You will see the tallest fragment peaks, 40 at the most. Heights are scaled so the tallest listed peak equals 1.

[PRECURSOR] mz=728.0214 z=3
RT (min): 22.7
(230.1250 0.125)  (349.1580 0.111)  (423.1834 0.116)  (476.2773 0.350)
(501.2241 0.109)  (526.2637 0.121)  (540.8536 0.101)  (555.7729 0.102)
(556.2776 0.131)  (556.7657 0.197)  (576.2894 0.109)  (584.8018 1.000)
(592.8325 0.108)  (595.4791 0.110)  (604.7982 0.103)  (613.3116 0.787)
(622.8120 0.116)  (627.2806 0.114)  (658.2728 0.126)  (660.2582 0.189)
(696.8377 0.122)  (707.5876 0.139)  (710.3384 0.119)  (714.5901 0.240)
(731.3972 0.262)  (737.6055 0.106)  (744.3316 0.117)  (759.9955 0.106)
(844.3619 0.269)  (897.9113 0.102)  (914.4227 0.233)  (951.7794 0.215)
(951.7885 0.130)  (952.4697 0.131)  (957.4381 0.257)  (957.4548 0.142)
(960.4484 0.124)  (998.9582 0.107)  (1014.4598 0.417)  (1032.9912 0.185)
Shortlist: {"GKDQNDWIGPPNNNGVTKEV": 0.90}
Modified residues: none | Elemental formula: C93H144N28O33 | Precursor error: -1.2 ppm | Matched intensity: 51% | Neutral mass: 2181.042 Da | Order taken from the database: G1-K2, D3-D6, N12-V16, T17-E19
Fragment annotation: 584.8018 is y11 2+; 613.3116 is y12 2+; 1014.4598 is b9; 476.2773 is y4; 844.3619 is b7; 957.4381 is b8; 1032.9912 is b19 2+; 957.4548 is y9-NH3; 658.2728 is b6; 230.1250 is y4-NH3 2+; 576.2894 is y11-NH3 2+; 998.9582 is y18 2+; 604.7982 is b11 2+

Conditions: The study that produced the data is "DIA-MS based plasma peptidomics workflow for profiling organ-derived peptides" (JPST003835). The biological material was derived from Mus musculus. The sample: material: pancreas; extract: endogenous peptide extract. Was there a digestion step? No, the peptides were measured without protease treatment. Measured on timsTOF HT.